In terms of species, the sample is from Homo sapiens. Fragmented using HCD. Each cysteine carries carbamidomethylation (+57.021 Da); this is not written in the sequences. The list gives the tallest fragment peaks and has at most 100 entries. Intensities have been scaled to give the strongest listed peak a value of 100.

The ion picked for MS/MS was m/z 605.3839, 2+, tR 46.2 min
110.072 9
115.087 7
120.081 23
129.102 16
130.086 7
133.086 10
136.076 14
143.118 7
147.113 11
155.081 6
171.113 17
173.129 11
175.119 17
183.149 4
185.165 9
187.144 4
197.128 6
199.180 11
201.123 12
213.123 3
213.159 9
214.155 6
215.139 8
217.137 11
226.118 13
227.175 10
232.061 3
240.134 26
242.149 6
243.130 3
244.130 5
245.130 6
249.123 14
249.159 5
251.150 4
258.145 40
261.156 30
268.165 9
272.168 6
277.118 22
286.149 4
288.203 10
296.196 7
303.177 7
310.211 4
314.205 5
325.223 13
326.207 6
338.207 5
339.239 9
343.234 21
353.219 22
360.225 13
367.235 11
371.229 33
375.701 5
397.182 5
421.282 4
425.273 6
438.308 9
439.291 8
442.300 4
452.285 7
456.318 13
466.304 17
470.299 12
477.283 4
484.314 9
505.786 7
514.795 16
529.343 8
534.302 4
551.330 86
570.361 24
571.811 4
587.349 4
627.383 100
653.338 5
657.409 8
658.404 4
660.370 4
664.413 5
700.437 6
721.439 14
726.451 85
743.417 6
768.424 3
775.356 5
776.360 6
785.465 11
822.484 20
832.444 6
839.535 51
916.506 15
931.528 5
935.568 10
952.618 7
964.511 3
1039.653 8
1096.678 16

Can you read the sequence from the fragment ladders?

From precursor m/z 605.3839 and charge 2+, the neutral mass comes to 1208.753 Da.

y ladder (C-terminus first), start = water + proton (19.018):
y1 147.113: +128.095 = K
y2 261.156: +114.043 = N
y3 360.225: +99.069 = V
y5 570.361: +210.136 = a gap consistent with L/I + P
y6 627.383: +57.022 = G
y7 726.451: +99.068 = V
y8 839.535: +113.084 = L/I
y9 952.618: +113.083 = L/I
y10 1039.653: +87.035 = S
y11 1096.678: +57.025 = G
Beyond the last y ion, up to the whole peptide (MH+): 113.08 = L/I

Here is the b series, read from the N-terminus and starting from a proton (1.007):
b2 171.113: +170.106 = a gap consistent with A + V, or G + L/I
b3 258.145: +87.032 = S
b4 371.229: +113.084 = L/I
b5 484.314: +113.085 = L/I

Sequence with mass gaps: LGSLLVG(210.136 Da)VNK. L = Leu or Ile.

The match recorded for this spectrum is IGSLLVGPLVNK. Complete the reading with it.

PL weighs 210.137, for the gap of 210.136.
Total: 1208.749 Da calculated, 1208.753 Da from the precursor.

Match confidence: 99%
Assignments: 129.10 (y1-H2O), 130.09 (y1-NH3), 143.12 (a2), 147.11 (y1), 155.08 (int. GP), 171.11 (b2), 173.13 (int. SL-CO), 185.17 (int. LV-CO), 199.18 (int. LL-CO), 201.12 (int. SL), 213.16 (int. LV), 227.18 (int. LL), 240.13 (b3-H2O), 244.13 (y2-NH3), 258.15 (b3), 261.16 (y2), 268.17 (int. GPL), 296.20 (int. SLL-H2O), 310.21 (int. PLV), 314.21 (int. SLL), 343.23 (a4), 353.22 (b4-H2O), 360.23 (y3), 367.24 (int. LVGP), 371.23 (b4), 456.32 (a5), 466.30 (b5-H2O), 484.31 (b5), 570.36 (y5), 627.38 (y6), 726.45 (y7), 839.54 (y8), 952.62 (y9), 1039.65 (y10), 1096.68 (y11)